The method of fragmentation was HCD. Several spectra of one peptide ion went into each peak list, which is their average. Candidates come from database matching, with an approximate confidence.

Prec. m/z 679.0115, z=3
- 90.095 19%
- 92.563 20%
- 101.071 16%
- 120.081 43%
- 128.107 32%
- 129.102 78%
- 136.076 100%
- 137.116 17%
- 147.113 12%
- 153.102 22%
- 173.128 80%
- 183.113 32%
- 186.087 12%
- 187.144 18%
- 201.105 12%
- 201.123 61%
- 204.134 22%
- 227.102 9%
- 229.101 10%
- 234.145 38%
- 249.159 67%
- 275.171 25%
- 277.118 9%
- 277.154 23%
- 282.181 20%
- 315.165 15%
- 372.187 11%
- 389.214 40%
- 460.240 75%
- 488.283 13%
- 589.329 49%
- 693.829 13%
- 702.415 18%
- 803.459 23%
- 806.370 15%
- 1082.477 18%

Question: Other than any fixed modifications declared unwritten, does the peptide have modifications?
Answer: The answer is no.

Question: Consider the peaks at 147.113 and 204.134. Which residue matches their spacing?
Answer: For a gap of 57.021, the match is glycine (G), with residue mass 57.021.

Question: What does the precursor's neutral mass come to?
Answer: Evaluating 3 × (m/z − 1.00728) gives 2034.013 Da.

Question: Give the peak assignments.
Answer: 147.113: y1+ +K, 204.134: y2+ +G, 275.171: y3+ +A, 389.214: y4+ +N, 488.283: y5+ +V, 589.329: y6+ +T, 702.415: y7+ +I, 803.459: y8+ +T, 201.123: b2+ +VT, 129.102: y1-H2O+, 372.187: y4-NH3+, 183.113: b2-H2O+, 282.181: b3-H2O+, 173.128: a2+, 315.165: int. TVN, 101.071: immonium Q

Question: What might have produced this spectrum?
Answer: VTVTDKQCEPMTITVNAGK
P(correct): 0.99

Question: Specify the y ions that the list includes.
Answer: y1, y2, y3, y4, y5, y6, y7 and y8.

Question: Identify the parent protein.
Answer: Iron uptake system component EfeO (efeO, P0AB24), residues 34 to 52.